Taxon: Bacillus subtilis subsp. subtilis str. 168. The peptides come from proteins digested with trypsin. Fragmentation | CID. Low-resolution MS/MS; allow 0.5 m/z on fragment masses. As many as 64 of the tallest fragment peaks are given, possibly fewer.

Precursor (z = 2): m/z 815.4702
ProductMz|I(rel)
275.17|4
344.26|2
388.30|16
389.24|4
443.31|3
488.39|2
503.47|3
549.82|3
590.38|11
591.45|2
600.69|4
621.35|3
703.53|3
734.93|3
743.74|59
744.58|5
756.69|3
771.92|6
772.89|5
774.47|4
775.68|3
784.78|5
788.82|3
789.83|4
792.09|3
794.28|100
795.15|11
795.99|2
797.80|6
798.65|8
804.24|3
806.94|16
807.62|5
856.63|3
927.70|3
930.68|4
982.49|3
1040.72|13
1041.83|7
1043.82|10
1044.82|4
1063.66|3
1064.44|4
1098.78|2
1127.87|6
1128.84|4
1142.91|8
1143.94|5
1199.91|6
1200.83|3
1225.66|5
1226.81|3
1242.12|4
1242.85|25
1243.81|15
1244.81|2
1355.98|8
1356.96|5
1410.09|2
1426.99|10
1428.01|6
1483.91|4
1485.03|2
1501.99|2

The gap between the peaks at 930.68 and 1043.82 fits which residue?
With a residue mass of 113.08, leucine or isoleucine (L/I) matches the gap of 113.14.

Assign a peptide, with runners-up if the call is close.
(+43.01)-TPFVVIRALSDIAGK
Reliability: good

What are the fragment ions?
y14(2+) 743.74, b11 1242.85, y4 388.30, precursor-H2O(2+) 806.94, b11+i 1243.81, b9 1040.72, y6 590.38, b13 1426.99, y10 1043.82, y11 1142.91, b12 1355.98, b9+i 1041.83, b13+i 1428.01, b10 1127.87, b12+i 1356.96, y11+i 1143.94, b14 1483.91, y9 930.68, b10+i 1128.84, y10+i 1044.82, y5 503.47, y7 703.53, b8 927.70, b7 856.63, b4 488.39, y6+i 591.45, b14+i 1485.03